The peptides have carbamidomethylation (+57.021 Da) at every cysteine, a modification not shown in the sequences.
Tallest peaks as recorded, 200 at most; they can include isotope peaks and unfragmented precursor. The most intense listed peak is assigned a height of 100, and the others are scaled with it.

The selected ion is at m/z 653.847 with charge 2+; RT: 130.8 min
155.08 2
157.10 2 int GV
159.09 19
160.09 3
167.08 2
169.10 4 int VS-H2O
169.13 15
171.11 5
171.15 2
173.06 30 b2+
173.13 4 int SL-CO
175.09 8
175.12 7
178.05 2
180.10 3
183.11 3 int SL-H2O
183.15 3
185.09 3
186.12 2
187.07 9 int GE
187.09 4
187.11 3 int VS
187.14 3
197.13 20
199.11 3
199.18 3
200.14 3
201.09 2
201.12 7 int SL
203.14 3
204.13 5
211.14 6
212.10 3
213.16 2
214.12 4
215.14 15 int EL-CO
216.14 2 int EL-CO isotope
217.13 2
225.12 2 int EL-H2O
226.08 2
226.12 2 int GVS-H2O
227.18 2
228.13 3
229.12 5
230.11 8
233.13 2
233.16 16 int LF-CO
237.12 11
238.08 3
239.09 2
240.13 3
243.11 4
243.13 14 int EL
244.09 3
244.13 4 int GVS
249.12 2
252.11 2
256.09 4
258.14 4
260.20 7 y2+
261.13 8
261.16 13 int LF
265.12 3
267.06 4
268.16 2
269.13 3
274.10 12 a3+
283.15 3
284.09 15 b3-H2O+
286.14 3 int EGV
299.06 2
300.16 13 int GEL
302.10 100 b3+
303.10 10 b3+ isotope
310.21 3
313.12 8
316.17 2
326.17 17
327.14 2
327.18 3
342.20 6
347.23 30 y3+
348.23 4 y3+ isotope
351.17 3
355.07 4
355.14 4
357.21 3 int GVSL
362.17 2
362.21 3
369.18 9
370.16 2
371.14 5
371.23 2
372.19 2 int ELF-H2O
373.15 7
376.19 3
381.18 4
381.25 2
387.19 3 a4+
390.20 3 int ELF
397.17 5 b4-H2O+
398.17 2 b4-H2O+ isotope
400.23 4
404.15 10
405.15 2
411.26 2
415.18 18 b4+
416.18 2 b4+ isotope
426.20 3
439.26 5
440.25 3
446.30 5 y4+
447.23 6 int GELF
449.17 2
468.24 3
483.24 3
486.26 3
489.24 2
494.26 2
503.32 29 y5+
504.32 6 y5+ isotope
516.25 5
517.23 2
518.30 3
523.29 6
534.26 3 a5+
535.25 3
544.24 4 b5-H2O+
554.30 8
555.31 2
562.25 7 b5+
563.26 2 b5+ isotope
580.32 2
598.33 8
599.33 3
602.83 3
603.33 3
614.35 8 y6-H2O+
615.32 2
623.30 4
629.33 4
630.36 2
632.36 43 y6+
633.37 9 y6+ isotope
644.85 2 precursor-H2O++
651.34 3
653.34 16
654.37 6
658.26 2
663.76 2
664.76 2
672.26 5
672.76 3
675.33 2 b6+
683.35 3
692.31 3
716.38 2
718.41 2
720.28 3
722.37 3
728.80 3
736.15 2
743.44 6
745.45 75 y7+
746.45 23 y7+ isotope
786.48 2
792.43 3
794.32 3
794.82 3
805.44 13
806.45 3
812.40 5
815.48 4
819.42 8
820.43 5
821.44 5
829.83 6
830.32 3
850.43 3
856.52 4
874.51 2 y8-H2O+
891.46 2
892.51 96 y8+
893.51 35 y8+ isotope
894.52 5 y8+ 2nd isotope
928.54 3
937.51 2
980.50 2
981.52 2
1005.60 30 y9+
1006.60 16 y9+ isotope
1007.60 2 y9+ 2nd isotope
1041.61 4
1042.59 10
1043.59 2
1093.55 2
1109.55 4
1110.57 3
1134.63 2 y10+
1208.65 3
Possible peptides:
* DGELFIEGVSLK 99%
PTMs: none | Monoisotopic mass: 1305.6816 Da | Share of listed intensity explained: 56% | Bond coverage: 9 of 11 | Protein: Diaminopimelate decarboxylase (lysA, O67262) | Organism: Aquifex aeolicus | Precursor neutral mass: 1305.679 Da | Stretches of unproven order: D1-G2, L11-K12

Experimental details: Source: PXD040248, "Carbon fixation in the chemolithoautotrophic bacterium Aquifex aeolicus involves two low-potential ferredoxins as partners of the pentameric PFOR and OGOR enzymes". Sample source (organism): Aquifex aeolicus. Sample details: strain: VF5; material: cells; medium: SME mineral medium with thiosulfate under H2/CO2; time: late exponential phase; extract: total protein extract (5% SDS), S-Trap digestion. The enzyme used for digestion was trypsin. Measured on Q Exactive (HCD).